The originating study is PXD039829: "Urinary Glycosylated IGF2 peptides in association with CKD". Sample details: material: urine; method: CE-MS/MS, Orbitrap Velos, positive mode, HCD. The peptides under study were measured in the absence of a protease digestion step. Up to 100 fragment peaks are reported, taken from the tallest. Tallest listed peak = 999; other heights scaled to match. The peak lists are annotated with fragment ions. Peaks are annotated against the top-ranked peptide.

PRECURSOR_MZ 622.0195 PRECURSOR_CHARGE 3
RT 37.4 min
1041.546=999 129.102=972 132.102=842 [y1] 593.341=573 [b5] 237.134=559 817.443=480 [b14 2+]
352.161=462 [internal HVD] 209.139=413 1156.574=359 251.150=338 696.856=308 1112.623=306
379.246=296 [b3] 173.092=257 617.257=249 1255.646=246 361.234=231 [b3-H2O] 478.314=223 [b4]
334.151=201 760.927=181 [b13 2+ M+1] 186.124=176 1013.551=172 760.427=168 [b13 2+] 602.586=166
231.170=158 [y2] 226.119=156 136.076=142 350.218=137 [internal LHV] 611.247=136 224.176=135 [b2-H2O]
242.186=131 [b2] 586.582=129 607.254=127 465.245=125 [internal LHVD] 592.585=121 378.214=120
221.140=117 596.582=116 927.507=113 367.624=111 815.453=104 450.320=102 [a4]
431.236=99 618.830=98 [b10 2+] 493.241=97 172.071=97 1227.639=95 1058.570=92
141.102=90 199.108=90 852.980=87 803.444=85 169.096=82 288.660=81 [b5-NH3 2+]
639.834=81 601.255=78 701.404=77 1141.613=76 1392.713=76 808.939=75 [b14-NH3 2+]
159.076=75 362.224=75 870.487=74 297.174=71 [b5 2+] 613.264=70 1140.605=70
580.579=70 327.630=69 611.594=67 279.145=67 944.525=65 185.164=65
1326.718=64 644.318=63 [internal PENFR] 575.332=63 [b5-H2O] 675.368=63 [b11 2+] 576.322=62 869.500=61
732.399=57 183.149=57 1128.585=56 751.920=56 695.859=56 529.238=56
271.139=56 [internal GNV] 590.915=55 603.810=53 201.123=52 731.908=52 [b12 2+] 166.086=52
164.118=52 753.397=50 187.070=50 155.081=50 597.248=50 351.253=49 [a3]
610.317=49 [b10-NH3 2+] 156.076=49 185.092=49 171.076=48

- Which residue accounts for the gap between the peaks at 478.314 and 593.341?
  Gap of 115.027 observed, consistent with residue mass 115.027 for aspartate (D).

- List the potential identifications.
  KLHVDPENFRLLGNVL (0.99)

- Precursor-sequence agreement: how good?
  Calculation gives m/z 622.0195, hence an error of 0.0 ppm.

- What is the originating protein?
  Hemoglobin subunit delta (HBD, P02042), residues 96 to 111 (other genes whose proteins hold it: 2).

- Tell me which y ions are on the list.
  y1 and y2.